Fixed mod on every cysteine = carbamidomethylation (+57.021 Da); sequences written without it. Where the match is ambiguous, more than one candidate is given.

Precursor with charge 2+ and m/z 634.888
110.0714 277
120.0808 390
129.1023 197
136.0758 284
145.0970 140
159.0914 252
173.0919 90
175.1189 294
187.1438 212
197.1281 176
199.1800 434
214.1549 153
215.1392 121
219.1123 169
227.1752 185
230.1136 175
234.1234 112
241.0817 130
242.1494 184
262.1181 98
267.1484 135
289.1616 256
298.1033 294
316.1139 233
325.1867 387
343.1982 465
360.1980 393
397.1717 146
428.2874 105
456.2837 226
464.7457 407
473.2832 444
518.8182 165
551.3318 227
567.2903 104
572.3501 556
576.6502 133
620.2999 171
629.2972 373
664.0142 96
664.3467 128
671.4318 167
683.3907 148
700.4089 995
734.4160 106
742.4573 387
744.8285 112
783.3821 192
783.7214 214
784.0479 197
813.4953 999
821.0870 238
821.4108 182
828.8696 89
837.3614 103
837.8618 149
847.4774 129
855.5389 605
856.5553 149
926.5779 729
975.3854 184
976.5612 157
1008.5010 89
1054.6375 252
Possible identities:
- LTQLLQVLAGGR [confident, 99%]
Mods: none; Calculated monoisotopic mass: 1267.7612 Da; Bonds covered: 9 of 11; Organism: Homo sapiens; Order not fixed by the main ion series: L1-T2
Marked peaks:
- 175.1189: y1
- 187.1438: a2
- 197.1281: b2-H2O
- 199.1800: int(LL-CO)
- 214.1549: int(QL-CO)
- 215.1392: b2
- 227.1752: int(LL)
- 230.1136: int(TQ)
- 242.1494: int(QL)
- 289.1616: y3
- 325.1867: b3-H2O
- 343.1982: b3
- 360.1980: y4
- 428.2874: a4
- 456.2837: b4
- 473.2832: y5
- 572.3501: y6
- 700.4089: y7
- 813.4953: y8
- 926.5779: y9
- 1054.6375: y10

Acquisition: The sample is from Homo sapiens. Precursor fragmentation: HCD.